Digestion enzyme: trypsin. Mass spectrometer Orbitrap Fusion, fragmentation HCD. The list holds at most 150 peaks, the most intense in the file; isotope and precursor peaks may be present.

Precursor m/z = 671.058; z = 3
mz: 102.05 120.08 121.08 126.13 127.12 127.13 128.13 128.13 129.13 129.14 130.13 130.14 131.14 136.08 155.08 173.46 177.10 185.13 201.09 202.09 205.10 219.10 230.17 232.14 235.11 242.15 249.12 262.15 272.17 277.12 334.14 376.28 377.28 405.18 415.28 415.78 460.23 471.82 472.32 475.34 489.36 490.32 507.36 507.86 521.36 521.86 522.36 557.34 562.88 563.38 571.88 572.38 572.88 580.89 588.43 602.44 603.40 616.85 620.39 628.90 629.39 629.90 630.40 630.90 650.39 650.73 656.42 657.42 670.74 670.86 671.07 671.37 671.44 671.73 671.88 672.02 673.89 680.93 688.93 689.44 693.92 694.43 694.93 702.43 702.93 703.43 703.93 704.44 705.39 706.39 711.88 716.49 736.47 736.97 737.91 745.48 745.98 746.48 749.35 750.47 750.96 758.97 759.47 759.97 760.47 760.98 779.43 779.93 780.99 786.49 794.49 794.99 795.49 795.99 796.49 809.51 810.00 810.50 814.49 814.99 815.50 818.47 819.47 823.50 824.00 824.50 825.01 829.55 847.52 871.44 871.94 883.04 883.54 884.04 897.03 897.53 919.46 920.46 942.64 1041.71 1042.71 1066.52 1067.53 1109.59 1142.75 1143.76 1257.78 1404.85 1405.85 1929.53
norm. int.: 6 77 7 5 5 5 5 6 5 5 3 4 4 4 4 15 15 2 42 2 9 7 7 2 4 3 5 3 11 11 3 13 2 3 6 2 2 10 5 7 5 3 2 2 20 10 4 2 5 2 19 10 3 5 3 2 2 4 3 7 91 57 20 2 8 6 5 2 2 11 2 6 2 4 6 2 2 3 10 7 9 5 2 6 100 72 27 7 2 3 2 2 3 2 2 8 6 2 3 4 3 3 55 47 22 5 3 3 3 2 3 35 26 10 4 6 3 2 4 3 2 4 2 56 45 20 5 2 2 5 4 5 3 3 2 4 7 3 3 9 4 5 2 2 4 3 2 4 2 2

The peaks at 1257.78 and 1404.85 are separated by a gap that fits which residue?
Gap: 147.07 | Match: phenylalanine (F) | Residue mass: 147.07

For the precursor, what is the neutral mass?
Taking the proton mass 1.00728 off the m/z and then multiplying by 3 gives 2010.152 Da.

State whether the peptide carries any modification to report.
Yes. To be listed: a TMT 6/10/11-plex tag on the N-terminus, a TMT 6/10/11-plex tag on K2 and deamidation on N7.

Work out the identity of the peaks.
imm E 102.05; imm F 120.08; imm F M+1 121.08; tag reporter 126.13; tag reporter 127.12; tag reporter 127.13; tag reporter 128.13; tag reporter 128.13; tag reporter 129.13; tag reporter 129.14; tag reporter 130.13; tag reporter 130.14; tag reporter 131.14; int. GF-CO 177.10; int. LA 185.13; y2-H2O 201.09; y2-H2O M+1 202.09; int. GF 205.10; y2 219.10; intact tag 230.17; int. LAG 242.15; int. FE-CO 249.12; int. FE 277.12; int. GFE 334.14; y4-H2O 405.18; b3²⁺ 415.28; b3²⁺ M+1 415.78; b4²⁺ 471.82; b4²⁺ M+1 472.32; b5²⁺ 521.36; b5²⁺ M+1 521.86; b5²⁺ M+2 522.36; b6-H2O²⁺ 562.88; b6-H2O²⁺ M+1 563.38; b6²⁺ 571.88; b6²⁺ M+1 572.38; b6²⁺ M+2 572.88; b7-H2O²⁺ 620.39; b7²⁺ 629.39; b7²⁺ M+1 629.90; b7²⁺ M+2 630.40; b7²⁺ M+3 630.90; b8-H2O²⁺ 693.92; b8-H2O²⁺ M+1 694.43; b8-H2O²⁺ M+2 694.93; b8²⁺ 702.93; b8²⁺ M+1 703.43; b8²⁺ M+2 703.93; b8²⁺ M+3 704.44; b9-H2O²⁺ 750.47; b9-H2O²⁺ M+1 750.96; b9²⁺ 759.47; b9²⁺ M+1 759.97; b9²⁺ M+2 760.47; b9²⁺ M+3 760.98; b10²⁺ 794.99; b10²⁺ M+1 795.49; b10²⁺ M+2 795.99; b10²⁺ M+3 796.49; b11-H2O²⁺ 814.49; b11-H2O²⁺ M+1 814.99; b11-H2O²⁺ M+2 815.50; b11²⁺ 823.50; b11²⁺ M+1 824.00; b11²⁺ M+2 824.50; b11²⁺ M+3 825.01; b3 829.55; b12²⁺ 897.03; b12²⁺ M+1 897.53; b4 942.64; b5 1041.71; b5 M+1 1042.71; b6 1142.75; b6 M+1 1143.76; b7 1257.78; b8 1404.85; b8 M+1 1405.85

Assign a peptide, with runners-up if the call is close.
[TMT6plex]-LK[TMT6plex]EIVTN[Deamidated]FLAGFEA 0.99

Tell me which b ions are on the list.
b3, b4, b5, b6, b7, b8, b9, b10, b11 and b12.

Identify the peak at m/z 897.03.
It is b12²⁺ at m/z 897.03: the first 12 residues (LKEIVTNFLAGF), charge 2+.

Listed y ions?
y2.

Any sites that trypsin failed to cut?
1 left uncut: after K2.